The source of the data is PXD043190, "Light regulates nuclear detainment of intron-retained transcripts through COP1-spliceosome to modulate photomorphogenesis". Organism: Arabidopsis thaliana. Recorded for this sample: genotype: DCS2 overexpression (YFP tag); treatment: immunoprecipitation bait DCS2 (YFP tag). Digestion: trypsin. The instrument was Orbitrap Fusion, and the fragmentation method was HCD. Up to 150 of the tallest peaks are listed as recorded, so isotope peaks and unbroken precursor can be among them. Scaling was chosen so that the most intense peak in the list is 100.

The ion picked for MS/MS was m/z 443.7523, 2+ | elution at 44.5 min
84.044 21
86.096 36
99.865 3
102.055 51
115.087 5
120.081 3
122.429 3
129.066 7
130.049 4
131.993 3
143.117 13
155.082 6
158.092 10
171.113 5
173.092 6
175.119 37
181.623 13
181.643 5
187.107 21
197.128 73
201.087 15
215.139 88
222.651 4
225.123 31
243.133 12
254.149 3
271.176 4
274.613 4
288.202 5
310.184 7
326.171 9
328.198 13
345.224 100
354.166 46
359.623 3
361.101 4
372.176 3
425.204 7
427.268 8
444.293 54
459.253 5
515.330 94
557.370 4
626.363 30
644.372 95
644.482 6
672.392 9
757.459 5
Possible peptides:
#1 ELEAVGLR: 99%
PTMs: none
Theoretical neutral mass: 885.4920 Da
Error: -2.2 ppm
Bonds covered: 7 of 7
Measured neutral mass: 885.490 Da
Stretches of unproven order: none
Interpreted peaks:
ion	m/z
imm. E-H2O	84.044
imm. L/I	86.096
a1	102.055
internal AV-CO	143.117
y1-NH3	158.092
internal AV	171.113
internal EA-CO	173.092
y1	175.119
internal EA	201.087
a2	215.139
y4^2+	222.651
b2-H2O	225.123
b2	243.133
y2-NH3	271.176
y2	288.202
y3-NH3	328.198
y3	345.224
b3-H2O	354.166
b3	372.176
b4-H2O	425.204
y4-NH3	427.268
y5	515.330
y6-H2O	626.363
y6	644.372
y7	757.459